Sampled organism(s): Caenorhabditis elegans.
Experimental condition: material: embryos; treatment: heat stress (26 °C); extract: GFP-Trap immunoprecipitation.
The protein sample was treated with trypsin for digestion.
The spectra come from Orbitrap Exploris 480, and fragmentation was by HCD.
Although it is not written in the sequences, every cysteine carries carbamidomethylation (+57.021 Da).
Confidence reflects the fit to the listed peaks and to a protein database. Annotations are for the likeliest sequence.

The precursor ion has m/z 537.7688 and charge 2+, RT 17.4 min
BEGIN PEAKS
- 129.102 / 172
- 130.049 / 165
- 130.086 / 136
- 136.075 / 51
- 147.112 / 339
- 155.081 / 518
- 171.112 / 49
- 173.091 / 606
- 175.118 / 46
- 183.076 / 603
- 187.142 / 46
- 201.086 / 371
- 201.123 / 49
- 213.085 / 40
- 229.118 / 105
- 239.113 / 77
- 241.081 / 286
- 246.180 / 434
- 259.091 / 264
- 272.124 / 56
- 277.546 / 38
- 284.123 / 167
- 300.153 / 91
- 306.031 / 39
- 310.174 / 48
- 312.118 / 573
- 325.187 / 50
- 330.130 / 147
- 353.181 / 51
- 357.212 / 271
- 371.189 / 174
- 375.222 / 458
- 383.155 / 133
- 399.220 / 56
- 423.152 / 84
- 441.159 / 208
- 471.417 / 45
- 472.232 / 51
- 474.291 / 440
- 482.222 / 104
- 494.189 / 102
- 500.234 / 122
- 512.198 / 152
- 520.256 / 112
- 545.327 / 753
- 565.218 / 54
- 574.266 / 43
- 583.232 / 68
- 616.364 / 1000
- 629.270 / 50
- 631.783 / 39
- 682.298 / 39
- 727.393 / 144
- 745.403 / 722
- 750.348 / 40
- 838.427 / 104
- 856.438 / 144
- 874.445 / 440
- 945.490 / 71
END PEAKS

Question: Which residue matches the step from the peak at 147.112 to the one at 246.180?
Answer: The distance between the peaks is 99.068, which fits the residue mass of valine (V), 99.068.

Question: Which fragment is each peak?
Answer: y1-18 (129.10), y1-17 (130.09), y1 (147.11), int. AV (171.11), a2 (173.09), b2-18 (183.08), b2 (201.09), int. VE-28 (201.12), int. VE (229.12), int. EE-18 (241.08), y2 (246.18), int. EE (259.09), int. EAA (272.12), int. AVE (300.15), b3-18 (312.12), b3 (330.13), y3-18 (357.21), int. EAAV (371.19), y3 (375.22), int. AVEV (399.22), b4-18 (441.16), y4 (474.29), b5-18 (512.20), y5 (545.33), b6-18 (583.23), y6 (616.36), b7-18 (682.30), y7-18 (727.39), y7 (745.40), y8-18 (856.44), y8 (874.45), y9 (945.49)

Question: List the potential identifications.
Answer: EAEEAAVEVK - 99%

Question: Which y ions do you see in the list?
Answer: y1, y2, y3, y4, y5, y6, y7, y8 and y9.

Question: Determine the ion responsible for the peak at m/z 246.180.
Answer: The m/z 246.180 peak is y2, meaning the last 2 residues (VK), charge 1+.

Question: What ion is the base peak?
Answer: Ion y6 is the peak at m/z 616.364: the last 6 residues (AAVEVK), charge 1+.